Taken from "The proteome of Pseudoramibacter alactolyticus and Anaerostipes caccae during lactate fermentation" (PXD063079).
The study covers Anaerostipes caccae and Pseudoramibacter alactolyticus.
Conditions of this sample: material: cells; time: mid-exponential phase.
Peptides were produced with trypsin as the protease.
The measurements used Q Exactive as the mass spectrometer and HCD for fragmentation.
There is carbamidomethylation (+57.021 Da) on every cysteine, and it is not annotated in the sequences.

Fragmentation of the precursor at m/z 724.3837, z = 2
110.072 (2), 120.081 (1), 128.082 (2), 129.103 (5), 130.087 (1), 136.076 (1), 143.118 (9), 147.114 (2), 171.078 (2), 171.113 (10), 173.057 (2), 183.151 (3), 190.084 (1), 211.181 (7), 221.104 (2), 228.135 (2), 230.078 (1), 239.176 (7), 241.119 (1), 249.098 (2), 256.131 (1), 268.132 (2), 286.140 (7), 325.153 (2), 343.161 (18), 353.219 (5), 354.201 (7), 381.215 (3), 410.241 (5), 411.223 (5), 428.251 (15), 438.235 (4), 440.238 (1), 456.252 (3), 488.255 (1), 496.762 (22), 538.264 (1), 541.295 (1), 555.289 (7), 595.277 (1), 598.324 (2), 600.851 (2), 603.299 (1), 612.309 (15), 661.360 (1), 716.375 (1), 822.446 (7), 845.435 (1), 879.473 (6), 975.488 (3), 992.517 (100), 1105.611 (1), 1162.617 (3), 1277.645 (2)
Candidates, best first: {"VNEILDMEIMIK": "high, 85%"}
Mods: none
Elemental formula: C63H110N14O20S2
Monoisotopic mass: 1446.7462 Da
Mass error: +4.6 ppm
Bond coverage: 3 of 11
Taxon: Anaerostipes caccae
Stretches of unproven order: V1-E3, L5-I11
Peak annotations: 129.10 is y1-H2O, 130.09 is y1-NH3, 147.11 is y1, 325.15 is b3-H2O, 343.16 is b3, 428.25 is a4, 438.24 is b4-H2O, 456.25 is b4, 488.26 is y8-NH3++, 496.76 is y8++, 975.49 is y8-NH3, 992.52 is y8, 1105.61 is y9